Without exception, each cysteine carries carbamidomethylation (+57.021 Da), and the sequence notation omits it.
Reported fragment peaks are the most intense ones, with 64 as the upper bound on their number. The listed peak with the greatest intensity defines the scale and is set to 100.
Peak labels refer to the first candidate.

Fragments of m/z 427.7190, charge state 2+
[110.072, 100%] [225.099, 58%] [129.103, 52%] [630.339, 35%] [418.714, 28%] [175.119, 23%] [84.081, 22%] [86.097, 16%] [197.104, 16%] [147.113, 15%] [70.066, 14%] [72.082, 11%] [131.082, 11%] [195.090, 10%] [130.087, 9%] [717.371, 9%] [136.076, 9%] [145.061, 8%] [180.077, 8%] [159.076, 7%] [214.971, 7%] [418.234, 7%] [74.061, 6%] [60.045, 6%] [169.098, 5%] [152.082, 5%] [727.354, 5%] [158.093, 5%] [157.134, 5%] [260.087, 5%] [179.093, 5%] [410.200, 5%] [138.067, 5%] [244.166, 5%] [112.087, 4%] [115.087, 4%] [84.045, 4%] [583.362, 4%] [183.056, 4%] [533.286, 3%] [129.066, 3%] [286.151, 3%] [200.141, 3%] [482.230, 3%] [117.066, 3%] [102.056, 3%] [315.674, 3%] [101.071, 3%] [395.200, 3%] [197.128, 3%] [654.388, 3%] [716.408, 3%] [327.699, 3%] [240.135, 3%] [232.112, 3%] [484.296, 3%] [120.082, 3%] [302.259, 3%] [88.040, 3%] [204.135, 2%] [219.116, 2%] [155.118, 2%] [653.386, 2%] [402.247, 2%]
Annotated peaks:
175.12: y(1) +R
402.25: y(3) +VQ
533.29: y(4) +M
630.34: y(5) +P
315.67: y(5)++
717.37: y(6) +S
225.10: b(2) +HS
158.09: y(1)-NH3
286.15: y(2)-NH3
197.10: a(2)
418.71: precursor-H2O++
60.05: Imm-S
70.07: Imm-P
72.08: Imm-V
84.05: Imm-Q-NH3
101.07: Imm-Q
110.07: Imm-H
112.09: Imm-R-NH3
ID: HSPMVQR
Estimated confidence: 99%
Next best: n/a
Elemental formula: C35H59N13O10S; Precursor error: +0.7 ppm; Explained intensity: 52%; Cleavages seen: 5 of 6; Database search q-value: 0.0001; Protein match: Uncharacterized protein (Esi_0134_0019, D7FJI2); Residues the ladder does not order: V5-Q6

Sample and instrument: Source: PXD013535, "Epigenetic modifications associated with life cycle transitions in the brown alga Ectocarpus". Taxon: Ectocarpus siliculosus. The peptides result from digestion with trypsin. For these measurements the instrument was Q Exactive HF-X and fragmentation was done by HCD.